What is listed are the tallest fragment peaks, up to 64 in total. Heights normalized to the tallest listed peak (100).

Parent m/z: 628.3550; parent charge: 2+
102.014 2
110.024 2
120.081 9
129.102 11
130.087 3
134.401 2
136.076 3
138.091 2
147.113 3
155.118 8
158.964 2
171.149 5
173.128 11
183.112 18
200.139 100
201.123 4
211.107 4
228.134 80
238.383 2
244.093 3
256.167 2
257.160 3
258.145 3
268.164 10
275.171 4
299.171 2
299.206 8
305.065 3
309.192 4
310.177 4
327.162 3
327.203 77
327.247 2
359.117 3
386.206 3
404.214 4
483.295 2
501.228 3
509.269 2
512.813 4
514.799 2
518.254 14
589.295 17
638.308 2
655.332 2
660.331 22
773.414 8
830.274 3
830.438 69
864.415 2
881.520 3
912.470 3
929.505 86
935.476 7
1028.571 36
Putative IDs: {"NLVVGLAANEQK": "secure"}
Explained intensity: 83%
Bonds covered: 10 of 11
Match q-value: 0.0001
Protein's organism: Verticillium dahliae
Measured neutral mass: 1254.695 Da
Order not fixed by the main ion series: N1-L2
Ions assigned: 129.102 (y1-H2O), 130.087 (y1-NH3), 147.113 (y1), 200.139 (a2), 211.107 (b2-NH3), 228.134 (b2), 244.093 (int(NE)), 256.167 (int(VVG)), 257.160 (y2-H2O), 258.145 (y2-NH3), 275.171 (y2), 299.206 (a3), 309.192 (b3-H2O), 310.177 (b3-NH3), 327.203 (b3), 386.206 (y3-H2O), 404.214 (y3), 483.295 (b5), 501.228 (y4-NH3), 518.254 (y4), 589.295 (y5), 660.331 (y6), 773.414 (y7), 830.438 (y8), 912.470 (y9-NH3), 929.505 (y9), 1028.571 (y10)

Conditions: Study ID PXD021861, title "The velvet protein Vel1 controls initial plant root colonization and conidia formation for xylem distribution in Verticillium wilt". The sample was prepared from Verticillium dahliae JR2. Recorded for this sample: strain: JR2; material: mycelium; medium: potato dextrose medium; time: 72 h growth; extract: GFP-Trap affinity pull-down. The digesting enzyme was trypsin. The spectra were recorded on Q Exactive HF. Peaks come from MaxQuant's processed lists, in which most multiply charged fragments are given as 1+.